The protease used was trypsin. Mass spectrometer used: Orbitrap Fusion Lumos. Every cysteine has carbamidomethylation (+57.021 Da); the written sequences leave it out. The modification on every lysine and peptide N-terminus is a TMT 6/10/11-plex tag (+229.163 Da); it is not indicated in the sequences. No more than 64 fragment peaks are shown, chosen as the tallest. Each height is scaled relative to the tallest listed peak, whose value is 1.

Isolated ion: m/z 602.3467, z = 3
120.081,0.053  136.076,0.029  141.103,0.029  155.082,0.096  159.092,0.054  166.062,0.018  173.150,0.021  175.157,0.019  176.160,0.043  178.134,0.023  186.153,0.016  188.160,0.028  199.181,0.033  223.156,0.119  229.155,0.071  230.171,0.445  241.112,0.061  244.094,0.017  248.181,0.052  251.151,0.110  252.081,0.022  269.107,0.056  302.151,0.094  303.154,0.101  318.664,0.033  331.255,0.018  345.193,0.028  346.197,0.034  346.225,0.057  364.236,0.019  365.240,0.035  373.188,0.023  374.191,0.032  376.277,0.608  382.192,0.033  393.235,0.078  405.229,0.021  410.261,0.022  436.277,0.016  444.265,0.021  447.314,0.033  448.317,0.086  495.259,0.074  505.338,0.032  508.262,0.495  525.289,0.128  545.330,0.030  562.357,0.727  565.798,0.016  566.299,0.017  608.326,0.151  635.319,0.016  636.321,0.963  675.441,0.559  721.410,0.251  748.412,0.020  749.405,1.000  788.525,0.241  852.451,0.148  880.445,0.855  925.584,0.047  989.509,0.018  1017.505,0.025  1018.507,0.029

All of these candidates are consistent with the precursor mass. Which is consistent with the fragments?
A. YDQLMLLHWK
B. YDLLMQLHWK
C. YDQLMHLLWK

YDQLMHLLWK, labeled C. Matched b and y ions per candidate: 8 for A, 4 for B and 12 for C.

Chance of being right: 99%
Assigned peaks: y1 (376.277) | y2 (562.357) | y3 (675.441) | y4 (788.525) | y5 (925.584) | b1 (393.235) | b2 (508.262) | b3 (636.321) | b4 (749.405) | b5 (880.445) | b6 (1017.505) | b7++ (565.798) | y2-NH3 (545.330) | a1 (365.240) | a3 (608.326) | a4 (721.410) | a5 (852.451) | a6 (989.509) | internal-HL-CO (223.156) | internal-MH-CO (241.112) | internal-DQ (244.094) | internal-HL (251.151) | internal-MH (269.107) | internal-HLL (364.236) | internal-QLM (373.188) | internal-LMH (382.192) | immonium Y (136.076) | immonium W (159.092) | cleaved tag (230.171) | b7++ iso1 (566.299) | b6 iso1 (1018.507)